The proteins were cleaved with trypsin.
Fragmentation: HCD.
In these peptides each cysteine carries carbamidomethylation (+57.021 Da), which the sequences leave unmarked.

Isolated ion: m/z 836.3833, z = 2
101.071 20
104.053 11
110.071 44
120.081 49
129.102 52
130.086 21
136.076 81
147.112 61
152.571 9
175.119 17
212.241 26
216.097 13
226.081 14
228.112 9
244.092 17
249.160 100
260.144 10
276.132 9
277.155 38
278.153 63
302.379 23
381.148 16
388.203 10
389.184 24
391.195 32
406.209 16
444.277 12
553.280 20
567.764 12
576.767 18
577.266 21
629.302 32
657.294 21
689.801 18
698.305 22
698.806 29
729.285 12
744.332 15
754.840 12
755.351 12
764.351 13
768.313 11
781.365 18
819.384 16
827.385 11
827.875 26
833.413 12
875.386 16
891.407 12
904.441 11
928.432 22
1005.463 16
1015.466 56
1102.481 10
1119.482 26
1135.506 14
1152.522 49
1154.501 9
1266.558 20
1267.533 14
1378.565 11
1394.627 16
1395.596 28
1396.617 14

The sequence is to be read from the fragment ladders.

The precursor ion (m/z 836.3833, charge 2+) has a neutral mass of 1670.752 Da.

y ions in order from the C-terminus, measured from water plus a proton (19.018):
y1 147.112: +128.094 = K
y2 278.153: +131.041 = M
y3 406.209: +128.056 = Q
y4 553.280: +147.071 = F
y6 781.365: +228.085 = a mass that would fit M + P, or N + N
y7 928.432: +147.067 = F
y8 1015.466: +87.034 = S
y9 1152.522: +137.056 = H
y11 1395.596: +243.074 = a mass that would fit D + Q, or E + N
Difference between MH+ and the last y ion: 276.16 = a mass that would fit L/I + Y

b-ion ladder, read starting at the N-terminus, from a single proton (1.007):
b2 277.155: +276.148 = a mass that would fit L/I + Y
b3 391.195: +114.040 = N
b5 657.294: +266.099 = a mass that would fit E + H
b6 744.332: +87.038 = S
b7 891.407: +147.075 = F
b8 1005.463: +114.056 = N
b10 1266.558: +261.095 = a mass that would fit C(+57.02) + T, or F + N, or M(+15.99) + N
b11 1394.627: +128.069 = Q
Remaining mass between the last b ion and MH+ - H2O: 259.12 = a mass that would fit K + M

Given the precursor mass, the b ion at 391.195 and the y ion at 1152.522 break bonds that are 129.05 apart: E
Given the precursor mass, the b ion at 1005.463 and the y ion at 553.280 break bonds that are 114.02 apart: N

What the steps support is [gap 276.148]NEHSFNNFQMK; they leave the rest open.

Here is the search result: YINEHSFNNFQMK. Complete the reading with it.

Gap 276.148 -> YI (276.147)
Calculated mass 1670.751 Da; observed 1670.752 Da.

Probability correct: 99%
Ion assignments:
m/z 101.071: imm(Q)
m/z 104.053: imm(M)
m/z 110.071: imm(H)
m/z 120.081: imm(F)
m/z 129.102: y1-H2O
m/z 130.086: y1-NH3
m/z 136.076: imm(Y)
m/z 147.112: y1
m/z 216.097: int. NE-CO
m/z 226.081: int. NE-H2O
m/z 244.092: int. NE
m/z 249.160: a2
m/z 260.144: y2-H2O
m/z 276.132: int. FQ
m/z 277.155: b2
m/z 278.153: y2
m/z 381.148: int. NEH
m/z 388.203: y3-H2O
m/z 389.184: y3-NH3
m/z 391.195: b3
m/z 406.209: y3
m/z 553.280: y4
m/z 567.764: y9-H2O²⁺
m/z 576.767: y9²⁺
m/z 577.266: y9²⁺ 13C
m/z 629.302: a5
m/z 657.294: b5
m/z 689.801: y11-NH3²⁺
m/z 698.305: y11²⁺
m/z 698.806: y11²⁺ 13C
m/z 744.332: b6
m/z 754.840: y12²⁺
m/z 755.351: y12²⁺ 13C
m/z 764.351: y6-NH3
m/z 781.365: y6
m/z 827.385: precursor-H2O²⁺
m/z 827.875: precursor-NH3²⁺
m/z 891.407: b7
m/z 928.432: y7
m/z 1005.463: b8
m/z 1015.466: y8
m/z 1102.481: b9-NH3
m/z 1119.482: b9
m/z 1135.506: y9-NH3
m/z 1152.522: y9
m/z 1266.558: b10
m/z 1378.565: y11-NH3
m/z 1394.627: b11
m/z 1395.596: y11
m/z 1396.617: y11 13C